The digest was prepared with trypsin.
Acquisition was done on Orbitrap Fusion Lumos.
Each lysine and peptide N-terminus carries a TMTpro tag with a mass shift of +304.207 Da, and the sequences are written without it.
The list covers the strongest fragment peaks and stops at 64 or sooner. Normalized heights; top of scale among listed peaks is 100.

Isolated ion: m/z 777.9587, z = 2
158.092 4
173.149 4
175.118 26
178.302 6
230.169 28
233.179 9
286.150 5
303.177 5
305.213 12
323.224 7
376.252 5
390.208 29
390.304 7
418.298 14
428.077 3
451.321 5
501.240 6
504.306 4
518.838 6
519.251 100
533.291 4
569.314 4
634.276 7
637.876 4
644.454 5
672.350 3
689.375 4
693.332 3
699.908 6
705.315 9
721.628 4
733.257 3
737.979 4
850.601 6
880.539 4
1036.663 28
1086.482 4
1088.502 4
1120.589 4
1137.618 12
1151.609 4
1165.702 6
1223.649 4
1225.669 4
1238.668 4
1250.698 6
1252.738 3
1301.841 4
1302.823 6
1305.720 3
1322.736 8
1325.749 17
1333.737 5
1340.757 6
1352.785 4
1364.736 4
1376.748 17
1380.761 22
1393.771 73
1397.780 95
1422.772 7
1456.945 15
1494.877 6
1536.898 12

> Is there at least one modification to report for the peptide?
The answer is no.

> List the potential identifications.
1) IKADESQR (prob. 0.99)

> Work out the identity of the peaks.
y4 519.251; y3 390.208; b4 1036.663; y1 175.118; b1 418.298; y7 1137.618; tag ion 305.213; y6 705.315; a1 390.304; y5 634.276; b4 2+ 518.838; b5 1165.702; y4-H2O 501.240; b2 850.601; y2 303.177; y2-NH3 286.150; y7 2+ 569.314; y1-NH3 158.092; y7-NH3 1120.589; b6 1252.738

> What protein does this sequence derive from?
Kinectin (Ktn1, Q61595), residues 1142 to 1149; the same sequence is also encoded elsewhere (other genes: 1).

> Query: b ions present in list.
b1, b2, b4, b5 and b6.